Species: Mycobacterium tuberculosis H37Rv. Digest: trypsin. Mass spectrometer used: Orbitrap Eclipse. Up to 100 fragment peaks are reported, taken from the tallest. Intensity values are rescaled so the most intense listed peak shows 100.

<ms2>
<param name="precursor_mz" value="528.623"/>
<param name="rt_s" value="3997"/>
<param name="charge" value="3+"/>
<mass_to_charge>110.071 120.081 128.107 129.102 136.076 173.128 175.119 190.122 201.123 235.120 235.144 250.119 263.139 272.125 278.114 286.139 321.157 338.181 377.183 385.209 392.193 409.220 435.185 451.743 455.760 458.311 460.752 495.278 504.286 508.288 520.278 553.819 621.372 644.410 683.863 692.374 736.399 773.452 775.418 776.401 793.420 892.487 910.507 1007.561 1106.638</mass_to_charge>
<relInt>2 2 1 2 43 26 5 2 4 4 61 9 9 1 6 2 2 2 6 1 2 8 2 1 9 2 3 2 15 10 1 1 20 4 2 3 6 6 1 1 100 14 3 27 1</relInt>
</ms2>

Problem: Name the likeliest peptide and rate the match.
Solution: TVNYVPHESVVLAR
Certainty: 99%

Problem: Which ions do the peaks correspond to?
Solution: 175.119 (y1) | 458.311 (y4) | 644.410 (y6) | 773.452 (y7) | 910.507 (y8) | 455.760 (y8 2+) | 1007.561 (y9) | 504.286 (y9 2+) | 1106.638 (y10) | 553.819 (y10 2+) | 692.374 (y12 2+) | 201.123 (b2) | 495.278 (y9-H2O 2+) | 683.863 (y12-NH3 2+) | 173.128 (a2) | 377.183 (internal VNY) | 110.071 (immonium H) | 136.076 (immonium Y)
Looks chimeric with: YVGDLVAYR, 2+, precursor 528.28. Ions: 263.139 (b2) | 338.181 (y2) | 409.220 (y3) | 435.185 (b4) | 508.288 (y4) | 621.372 (y5) | 736.399 (y6) | 793.420 (y7) | 892.487 (y8)